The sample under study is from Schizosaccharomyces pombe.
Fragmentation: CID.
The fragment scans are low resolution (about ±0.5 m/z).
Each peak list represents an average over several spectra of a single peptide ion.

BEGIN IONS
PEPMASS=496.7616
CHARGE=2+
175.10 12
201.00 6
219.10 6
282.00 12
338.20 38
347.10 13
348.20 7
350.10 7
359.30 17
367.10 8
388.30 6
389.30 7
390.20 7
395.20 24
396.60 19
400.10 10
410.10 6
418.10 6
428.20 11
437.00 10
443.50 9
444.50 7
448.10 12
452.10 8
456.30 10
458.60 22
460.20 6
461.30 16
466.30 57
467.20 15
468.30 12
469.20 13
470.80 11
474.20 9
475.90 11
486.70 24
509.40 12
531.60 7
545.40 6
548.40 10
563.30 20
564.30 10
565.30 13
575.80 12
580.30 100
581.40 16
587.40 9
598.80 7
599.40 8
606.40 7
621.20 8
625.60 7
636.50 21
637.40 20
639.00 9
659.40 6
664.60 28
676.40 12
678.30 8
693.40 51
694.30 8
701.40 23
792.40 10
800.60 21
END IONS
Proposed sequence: EAVLNQYR
Probability correct: 99%
Modifications: none
Calculated monoisotopic mass: 991.5087 Da
Backbone bonds with an ion: 6 of 7
Source protein: Uncharacterized urease accessory protein ureD-like (SPAC3A12.09c, P87125)
Peak assignments:
y1	175.10
b2	201.00
y2	338.20
b4-H2O	395.20
y3	466.30
y3 isotope	467.20
y4-NH3	563.30
y4	580.30
y4 isotope	581.40
y5-NH3	676.40
y5	693.40
y5 isotope	694.30
y6	792.40